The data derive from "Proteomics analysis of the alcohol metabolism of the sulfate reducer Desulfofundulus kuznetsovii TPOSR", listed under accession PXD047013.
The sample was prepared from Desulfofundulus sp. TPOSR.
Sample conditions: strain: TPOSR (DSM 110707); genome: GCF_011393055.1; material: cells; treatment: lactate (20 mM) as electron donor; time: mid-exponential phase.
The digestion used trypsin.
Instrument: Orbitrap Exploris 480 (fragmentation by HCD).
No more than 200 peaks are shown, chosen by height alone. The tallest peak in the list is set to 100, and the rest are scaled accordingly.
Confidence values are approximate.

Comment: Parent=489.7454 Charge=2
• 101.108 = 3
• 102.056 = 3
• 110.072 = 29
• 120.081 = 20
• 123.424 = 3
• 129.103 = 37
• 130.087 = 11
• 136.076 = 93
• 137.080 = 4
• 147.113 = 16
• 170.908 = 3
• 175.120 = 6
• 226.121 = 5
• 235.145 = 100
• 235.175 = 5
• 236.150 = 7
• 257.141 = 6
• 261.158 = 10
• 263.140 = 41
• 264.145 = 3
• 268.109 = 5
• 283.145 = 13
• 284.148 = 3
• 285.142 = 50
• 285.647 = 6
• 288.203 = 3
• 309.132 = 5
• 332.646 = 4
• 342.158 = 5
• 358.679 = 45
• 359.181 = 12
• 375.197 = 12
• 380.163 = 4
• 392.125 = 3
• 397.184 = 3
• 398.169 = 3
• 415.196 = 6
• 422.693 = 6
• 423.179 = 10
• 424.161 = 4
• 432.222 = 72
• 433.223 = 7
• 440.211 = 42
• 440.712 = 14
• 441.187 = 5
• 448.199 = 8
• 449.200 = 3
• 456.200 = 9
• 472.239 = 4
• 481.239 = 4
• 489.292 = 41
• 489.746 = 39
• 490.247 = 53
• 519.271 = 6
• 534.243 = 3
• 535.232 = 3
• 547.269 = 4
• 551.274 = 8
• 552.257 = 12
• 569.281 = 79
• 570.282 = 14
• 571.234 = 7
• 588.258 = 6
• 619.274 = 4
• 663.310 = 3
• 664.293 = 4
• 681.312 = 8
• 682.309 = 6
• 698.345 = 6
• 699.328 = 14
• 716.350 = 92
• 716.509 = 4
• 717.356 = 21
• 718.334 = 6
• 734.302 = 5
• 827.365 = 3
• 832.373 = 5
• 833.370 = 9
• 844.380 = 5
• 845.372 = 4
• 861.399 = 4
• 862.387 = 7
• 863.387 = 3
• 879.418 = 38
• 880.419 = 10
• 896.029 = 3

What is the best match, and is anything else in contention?
VYFHGNNK (99%)

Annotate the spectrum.
y1	147.113
y2	261.158
y3	375.197
y4	432.222
y5	569.281
y5²⁺	285.142
y6	716.350
y6²⁺	358.679
y7	879.418
y7²⁺	440.211
b2	263.140
b4	547.269
b6	718.334
b7	832.373
y1-H2O	129.103
y1-NH3	130.087
y4-NH3	415.196
y5-NH3	552.257
y6-NH3	699.328
y7-NH3	862.387
a2	235.145
a4	519.271
precursor²⁺	489.746
internal HGN	309.132
internal FHG	342.158
internal YFH	448.199
internal FHGN	456.200
K immonium	101.108
H immonium	110.072
F immonium	120.081
Y immonium	136.076
Y immonium 13C	137.080
a2 13C	236.150
b2 13C	264.145
y6²⁺ 13C	359.181
y4 13C	433.223
y7²⁺ 13C	440.712
internal YFH 13C	449.200
y5 13C	570.282
y6 13C	717.356
y7-NH3 13C	863.387
y7 13C	880.419

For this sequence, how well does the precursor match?
The error is +4.4 ppm relative to the theoretical m/z of 489.7432.

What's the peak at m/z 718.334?
At m/z 718.334: b6, corresponding to the first 6 residues (VYFHGN), charge 1+.

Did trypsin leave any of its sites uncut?
No missed sites.

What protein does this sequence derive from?
Diaminopimelate decarboxylase (lysA, A0A6N7ISS4, Desulfofundulus thermobenzoicus), residues 104 to 111 (other genes whose proteins hold it: 1).